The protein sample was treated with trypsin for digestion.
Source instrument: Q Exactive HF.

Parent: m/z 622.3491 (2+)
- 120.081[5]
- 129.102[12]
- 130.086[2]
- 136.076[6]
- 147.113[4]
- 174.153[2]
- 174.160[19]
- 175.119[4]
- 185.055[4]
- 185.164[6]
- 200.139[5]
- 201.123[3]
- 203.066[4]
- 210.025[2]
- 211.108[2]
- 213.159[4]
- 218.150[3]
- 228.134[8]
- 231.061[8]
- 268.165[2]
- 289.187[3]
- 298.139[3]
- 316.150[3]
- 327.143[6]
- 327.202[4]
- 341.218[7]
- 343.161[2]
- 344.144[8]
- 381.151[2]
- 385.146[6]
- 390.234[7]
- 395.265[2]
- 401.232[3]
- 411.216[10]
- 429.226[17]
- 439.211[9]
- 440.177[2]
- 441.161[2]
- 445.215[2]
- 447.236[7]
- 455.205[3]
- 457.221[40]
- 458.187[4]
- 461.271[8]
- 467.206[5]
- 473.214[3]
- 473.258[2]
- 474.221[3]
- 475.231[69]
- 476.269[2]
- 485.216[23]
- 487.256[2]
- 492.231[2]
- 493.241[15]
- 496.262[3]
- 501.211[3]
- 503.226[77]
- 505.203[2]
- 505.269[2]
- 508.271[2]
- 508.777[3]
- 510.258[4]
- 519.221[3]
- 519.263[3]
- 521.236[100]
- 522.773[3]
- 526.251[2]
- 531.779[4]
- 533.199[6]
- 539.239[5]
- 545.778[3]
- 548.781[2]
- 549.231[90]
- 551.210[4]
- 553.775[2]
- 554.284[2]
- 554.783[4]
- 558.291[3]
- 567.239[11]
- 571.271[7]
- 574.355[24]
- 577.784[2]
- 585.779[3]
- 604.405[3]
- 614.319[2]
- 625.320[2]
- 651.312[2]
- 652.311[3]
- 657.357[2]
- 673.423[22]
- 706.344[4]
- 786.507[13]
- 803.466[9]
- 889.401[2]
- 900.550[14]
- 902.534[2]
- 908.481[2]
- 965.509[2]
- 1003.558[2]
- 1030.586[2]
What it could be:
- DDLNLVLATAAK [0.99]
Formula: C54H94N14O19 | Precursor error: +1.3 ppm | Share of listed intensity explained: 18%
Ions assigned: y1-H2O+ 129.102, y1-NH3+ 130.086, y1+ 147.113, y2-H2O+ 200.139, y2-NH3+ 201.123, a2+ 203.066, y2+ 218.150, b2+ 231.061, y3+ 289.187, a3+ 316.150, b3+ 344.144, y4+ 390.234, b4-H2O+ 440.177, b4-NH3+ 441.161, b4+ 458.187, y5+ 461.271, b5+ 571.271, y6+ 574.355, y7+ 673.423, y8+ 786.507, y9+ 900.550